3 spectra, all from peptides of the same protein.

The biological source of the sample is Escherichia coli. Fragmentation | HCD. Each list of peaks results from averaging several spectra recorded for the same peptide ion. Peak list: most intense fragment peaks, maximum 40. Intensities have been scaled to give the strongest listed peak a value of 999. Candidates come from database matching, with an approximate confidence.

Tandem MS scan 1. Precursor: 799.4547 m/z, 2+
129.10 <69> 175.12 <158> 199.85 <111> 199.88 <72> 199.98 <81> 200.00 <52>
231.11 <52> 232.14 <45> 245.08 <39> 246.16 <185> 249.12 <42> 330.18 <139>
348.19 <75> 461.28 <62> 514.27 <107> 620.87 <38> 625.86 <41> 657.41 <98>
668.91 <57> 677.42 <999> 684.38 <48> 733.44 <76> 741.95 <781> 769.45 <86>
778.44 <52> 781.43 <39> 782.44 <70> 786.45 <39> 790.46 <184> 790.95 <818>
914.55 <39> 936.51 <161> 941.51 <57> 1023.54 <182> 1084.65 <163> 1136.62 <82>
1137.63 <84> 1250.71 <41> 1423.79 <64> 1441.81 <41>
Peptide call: DELRGLKENVIVGR (very strong)
Interpreted peaks:
ion	m/z
y12^2	677.42
parent-NH3^2	790.95
y13^2	741.95
parent-H2O^2	790.46
y10	1084.65
y1	175.12
b4	514.27
y6	657.41
b10-H2O M+1	1137.63
b10-H2O	1136.62
y13-NH3^2	733.44
b13	1423.79
y12-NH3^2	668.91
b8	941.51
y2	232.14
y7	786.45
y8	914.55
b2	245.08

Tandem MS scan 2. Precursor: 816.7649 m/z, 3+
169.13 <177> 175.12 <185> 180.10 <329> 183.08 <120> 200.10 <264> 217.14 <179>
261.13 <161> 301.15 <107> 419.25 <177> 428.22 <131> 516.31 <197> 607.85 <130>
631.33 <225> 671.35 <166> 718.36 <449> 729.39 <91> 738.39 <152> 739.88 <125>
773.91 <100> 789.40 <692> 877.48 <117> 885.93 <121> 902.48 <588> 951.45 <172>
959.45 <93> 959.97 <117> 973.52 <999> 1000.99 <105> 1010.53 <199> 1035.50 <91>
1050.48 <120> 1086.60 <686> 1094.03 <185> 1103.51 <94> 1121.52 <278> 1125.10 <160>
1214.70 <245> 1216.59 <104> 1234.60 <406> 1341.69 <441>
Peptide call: AQTKTEEFDAIKIALASPDMIR (very strong)
Interpreted peaks:
ion	m/z
y9	973.52
y7	789.40
y10	1086.60
y8	902.48
y6	718.36
b11	1234.60
b10	1121.52
b2	200.10
y11	1214.70
y5	631.33
y18^2	1010.53
y1	175.12
y3	419.25
y20^2	1125.10
b13^2	738.39
y11^2	607.85
b2-NH3	183.08
b9	1050.48
b3	301.15
b11-H2O	1216.59
b14^2	773.91
b10-H2O	1103.51
b13-H2O^2	729.39

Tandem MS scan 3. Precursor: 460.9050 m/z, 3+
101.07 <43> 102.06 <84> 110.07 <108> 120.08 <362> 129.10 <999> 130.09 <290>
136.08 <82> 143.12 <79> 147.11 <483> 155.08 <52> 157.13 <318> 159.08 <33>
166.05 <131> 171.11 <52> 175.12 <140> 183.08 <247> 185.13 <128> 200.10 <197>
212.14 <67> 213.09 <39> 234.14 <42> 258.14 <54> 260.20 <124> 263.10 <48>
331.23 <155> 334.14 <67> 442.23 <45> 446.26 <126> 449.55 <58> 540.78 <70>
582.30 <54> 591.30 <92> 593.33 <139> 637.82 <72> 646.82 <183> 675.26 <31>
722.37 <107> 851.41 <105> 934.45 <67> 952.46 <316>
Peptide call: AQTKTEEFDAIK (very strong)
Interpreted peaks:
ion	m/z
y1-H2O	129.10
y1	147.11
imm(F)	120.08
AI-CO internal	157.13
y8	952.46
y1-NH3	130.09
b2-NH3	183.08
b2	200.10
y11-NH3^2	646.82
y3	331.23
y5	593.33
AI internal	185.13
y4	446.26
y2	260.20
y6	722.37
y7	851.41
y10^2	591.30
imm(E)	102.06
y9^2	540.78
FDA internal	334.14
y8-H2O	934.45
y10-H2O^2	582.30
FD internal	263.10
imm(Q)	101.07

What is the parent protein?
DNA-directed RNA polymerase subunit beta' (rpoC, P0A8T7).

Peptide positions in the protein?
AQTKTEEFDAIK (10-21), AQTKTEEFDAIKIALASPDMIR (10-31), DELRGLKENVIVGR (1342-1355).

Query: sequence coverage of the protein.
Coverage: 36 of 1407 residues, 3%.